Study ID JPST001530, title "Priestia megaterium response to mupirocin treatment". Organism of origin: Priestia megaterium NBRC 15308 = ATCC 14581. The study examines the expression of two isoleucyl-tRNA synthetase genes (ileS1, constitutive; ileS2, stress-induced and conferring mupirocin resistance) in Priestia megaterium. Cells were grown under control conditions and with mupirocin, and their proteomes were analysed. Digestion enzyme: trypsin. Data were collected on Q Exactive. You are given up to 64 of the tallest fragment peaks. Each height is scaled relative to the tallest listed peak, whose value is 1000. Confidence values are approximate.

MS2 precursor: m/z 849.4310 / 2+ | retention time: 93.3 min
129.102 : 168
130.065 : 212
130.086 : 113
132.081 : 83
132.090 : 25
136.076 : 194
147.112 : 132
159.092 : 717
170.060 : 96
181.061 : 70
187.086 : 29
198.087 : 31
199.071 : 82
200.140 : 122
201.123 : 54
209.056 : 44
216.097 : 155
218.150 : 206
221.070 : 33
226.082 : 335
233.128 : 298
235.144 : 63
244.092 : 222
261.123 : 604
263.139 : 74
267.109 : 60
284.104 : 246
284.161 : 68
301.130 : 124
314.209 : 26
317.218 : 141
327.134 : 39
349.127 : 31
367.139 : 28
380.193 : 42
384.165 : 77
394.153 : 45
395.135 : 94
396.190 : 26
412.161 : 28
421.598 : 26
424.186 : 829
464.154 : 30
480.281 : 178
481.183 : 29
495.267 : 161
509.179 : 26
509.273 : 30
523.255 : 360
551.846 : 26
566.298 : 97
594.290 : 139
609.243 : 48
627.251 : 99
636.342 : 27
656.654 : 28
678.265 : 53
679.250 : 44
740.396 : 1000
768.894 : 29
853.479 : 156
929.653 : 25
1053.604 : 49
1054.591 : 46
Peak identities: 147.112: y1, 218.150: y2, 317.218: y3, 480.281: y4, 740.396: y6, 853.479: y7, 1053.604: y9, 244.092: b2, 129.102: y1-H2O, 130.086: y1-NH3, 200.140: y2-H2O, 201.123: y2-NH3, 226.082: b2-H2O, 412.161: b3-H2O, 627.251: b5-H2O, 216.097: a2, 233.128: int(PY-CO), 235.144: int(YV-CO), 261.123: int(PY), 263.139: int(YV), 301.130: int(NW), 314.209: int(SLI), 327.134: int(YY), 424.186: int(PYY), 523.255: int(PYYV), 594.290: int(PYYVA), 136.076: immonium Y, 159.092: immonium W
Suggested sequence: ENWNTSLIPYYVAK
Match probability: 99%
Molecular formula: C80H116N18O23; Calculated monoisotopic mass: 1696.8461 Da; Error: +0.8 ppm; Share of listed intensity explained: 76%; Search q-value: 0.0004; Protein match: 3-beta hydroxysteroid dehydrogenase/isomerase family protein (BG04_4832, A0A0B6AKF8); Residues: 120-133; Measured neutral mass: 1696.847 Da; Order not shown by the fragments: E1-N2, W3-T5, S6-L7, P9-Y10